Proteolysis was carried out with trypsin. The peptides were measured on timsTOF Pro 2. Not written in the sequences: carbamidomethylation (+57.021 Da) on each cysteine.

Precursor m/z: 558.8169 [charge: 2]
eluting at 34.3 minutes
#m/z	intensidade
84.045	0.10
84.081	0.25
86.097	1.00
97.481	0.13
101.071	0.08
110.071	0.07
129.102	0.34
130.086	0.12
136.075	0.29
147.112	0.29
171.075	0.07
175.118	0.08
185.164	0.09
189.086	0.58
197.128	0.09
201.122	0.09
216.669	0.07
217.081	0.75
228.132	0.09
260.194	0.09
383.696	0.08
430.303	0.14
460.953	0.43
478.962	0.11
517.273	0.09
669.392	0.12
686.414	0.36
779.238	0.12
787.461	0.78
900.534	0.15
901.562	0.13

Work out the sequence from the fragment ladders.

At charge 2+, a precursor m/z of 558.8169 gives a neutral mass of 1115.619 Da.

The y ions, taken from the C-terminus, build up from water plus a proton (19.018):
y1 147.112: +128.094 = K
y2 260.194: +113.082 = L/I
y4 430.303: +170.109 = a gap that may be A + V, or G + L/I (this step gives no order)
y6 686.414: +256.111 = a mass that would fit Q + Q
y7 787.461: +101.047 = T
y8 900.534: +113.073 = L/I
From the last y ion to the intact peptide (MH+): 216.09 = a gap that may be D + T, or E + S (this step gives no order)

Partial sequence: <gap 216.09>LT<gap 256.111><gap 170.109>LK. L stands for leucine or isoleucine, which have the same mass.

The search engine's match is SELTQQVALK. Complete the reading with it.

SE weighs 216.075, for the gap of 216.09.
QQ weighs 256.117, for the gap of 256.111.
VA weighs 170.106, for the gap of 170.109.
Total: 1115.619 Da calculated, 1115.619 Da from the precursor.

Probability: 99%
Fragment ions:
- 147.112: y1
- 260.194: y2
- 430.303: y4
- 686.414: y6
- 787.461: y7
- 900.534: y8
- 217.081: b2
- 129.102: y1-H2O
- 130.086: y1-NH3
- 669.392: y6-NH3
- 189.086: a2
- 228.132: int QV
- 84.045: E-H2O immonium
- 84.081: K-NH3 immonium
- 86.097: L/I immonium
- 101.071: Q immonium